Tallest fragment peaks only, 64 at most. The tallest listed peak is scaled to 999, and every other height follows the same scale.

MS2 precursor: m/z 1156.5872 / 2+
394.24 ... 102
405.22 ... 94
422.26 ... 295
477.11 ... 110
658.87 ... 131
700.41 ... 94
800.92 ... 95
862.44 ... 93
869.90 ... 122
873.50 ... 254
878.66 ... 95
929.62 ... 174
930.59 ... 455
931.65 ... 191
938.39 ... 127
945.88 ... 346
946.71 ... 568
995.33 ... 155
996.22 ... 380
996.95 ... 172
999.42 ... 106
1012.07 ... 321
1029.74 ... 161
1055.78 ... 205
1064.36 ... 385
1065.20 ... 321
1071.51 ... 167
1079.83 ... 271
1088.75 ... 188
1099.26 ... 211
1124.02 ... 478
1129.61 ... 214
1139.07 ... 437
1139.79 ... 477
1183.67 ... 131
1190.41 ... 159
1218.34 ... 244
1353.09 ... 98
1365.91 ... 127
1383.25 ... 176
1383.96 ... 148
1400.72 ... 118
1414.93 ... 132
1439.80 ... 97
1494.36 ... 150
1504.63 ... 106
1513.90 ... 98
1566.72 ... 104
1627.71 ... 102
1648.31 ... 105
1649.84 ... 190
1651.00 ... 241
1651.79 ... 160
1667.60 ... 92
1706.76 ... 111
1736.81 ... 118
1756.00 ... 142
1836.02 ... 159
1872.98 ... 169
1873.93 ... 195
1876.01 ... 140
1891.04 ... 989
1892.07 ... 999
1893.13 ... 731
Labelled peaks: y9 = 873.50, y10 +G = 930.59, y11 +V = 1029.74, y17 = 1736.81, y19 +PG = 1891.04, y19++ = 945.88, y21++ +HV = 1064.36, b4 = 422.26, b14 = 1439.80, b17 +PLG = 1706.76, b18 +E = 1836.02, y19-H2O = 1872.98, b4-NH3 = 405.22, b19-NH3 = 1876.01, a4 = 394.24, b16 or y16 = 1649.84, y10 M+1 = 931.65, y19 M+1 = 1892.07
Putative peptide: GQHVPGSPFQFTVGPLGEGGAHK(+8) - 0.99
Mods: a heavy SILAC label on K23 | Formula: C98[13C]6H154N28[15N]2O30 | Calculated mass: 2311.1589 Da | Matched intensity: 36% | Cleavages seen: 8 of 22 | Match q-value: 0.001

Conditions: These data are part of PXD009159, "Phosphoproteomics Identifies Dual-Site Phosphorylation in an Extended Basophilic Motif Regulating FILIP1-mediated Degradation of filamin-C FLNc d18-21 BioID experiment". The sample was sourced from Mus musculus. Recorded for this sample: strain: C2; material: myotubes; treatment: electrical pulse stimulation 4 h; time: differentiation day 4; extract: streptavidin pull-down of biotinylated proteins; mixed conditions: BirA* control, BirA*-FLNc d18-21 with biotin, BirA*-FLNc d18-21 without biotin. Proteins were subjected to digestion with trypsin. The instrument used was LTQ Orbitrap Elite. MS2 resolution: low (0.5 m/z tolerance).